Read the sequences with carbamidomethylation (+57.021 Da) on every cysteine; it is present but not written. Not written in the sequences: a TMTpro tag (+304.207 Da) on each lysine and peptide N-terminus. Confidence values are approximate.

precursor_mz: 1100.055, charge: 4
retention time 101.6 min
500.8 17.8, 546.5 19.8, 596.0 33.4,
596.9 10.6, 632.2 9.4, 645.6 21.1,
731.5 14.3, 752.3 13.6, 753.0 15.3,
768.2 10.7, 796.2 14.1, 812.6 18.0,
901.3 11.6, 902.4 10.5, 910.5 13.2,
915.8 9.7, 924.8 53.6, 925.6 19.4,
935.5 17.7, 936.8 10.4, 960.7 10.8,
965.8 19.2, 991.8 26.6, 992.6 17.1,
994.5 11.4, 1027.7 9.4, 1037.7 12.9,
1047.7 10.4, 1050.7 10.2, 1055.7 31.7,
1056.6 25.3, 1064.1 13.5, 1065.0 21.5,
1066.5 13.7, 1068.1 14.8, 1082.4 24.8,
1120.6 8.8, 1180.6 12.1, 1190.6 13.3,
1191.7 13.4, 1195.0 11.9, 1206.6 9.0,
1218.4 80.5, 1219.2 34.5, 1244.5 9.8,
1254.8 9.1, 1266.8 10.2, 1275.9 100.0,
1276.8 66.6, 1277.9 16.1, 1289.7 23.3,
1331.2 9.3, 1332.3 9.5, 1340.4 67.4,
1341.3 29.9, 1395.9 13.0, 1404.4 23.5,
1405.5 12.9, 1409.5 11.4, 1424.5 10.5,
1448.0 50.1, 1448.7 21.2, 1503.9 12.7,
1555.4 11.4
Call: TPEVTCVVVDVSQEDPEVQFNWYVDGVEVHNAK (99%)
Elemental formula: C183[13C]14H300N44[15N]4O63S | Calculated monoisotopic mass: 4396.1819 Da | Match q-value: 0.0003 | Protein: Immunoglobulin heavy constant gamma 4 (IGHG4, P01861) | Organism: Homo sapiens | Residues the ladder does not order: T1-E3, T5-V8, D10-V11, P16-V18, F20-W22, Y23-K33
Ions assigned: 1275.9: y19^2 | 1218.4: y18^2 | 1340.4: y20^2 | 924.8: b14^2 | 1448.0: y22^2 | 596.0: b8^2 | 1055.7: y15^2 | 991.8: y14^2 | 1404.4: y21^2 | 1289.7: b9 | 965.8: y22^3 | 812.6: y18^3 | 731.5: b4 | 1190.6: b8 | 1503.9: b11 | 768.2: y11^2 | 936.8: y21^3 | 632.2: b3

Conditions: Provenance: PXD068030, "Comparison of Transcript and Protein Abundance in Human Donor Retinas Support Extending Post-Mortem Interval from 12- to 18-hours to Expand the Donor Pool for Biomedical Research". This one is from Homo sapiens. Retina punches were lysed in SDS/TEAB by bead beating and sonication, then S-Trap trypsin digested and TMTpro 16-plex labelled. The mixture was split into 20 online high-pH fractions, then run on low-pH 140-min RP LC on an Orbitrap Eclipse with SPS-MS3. Digestion: trypsin. Fragmentation: CID; instrument: Orbitrap Eclipse. MS2 resolution: low (0.5 m/z tolerance).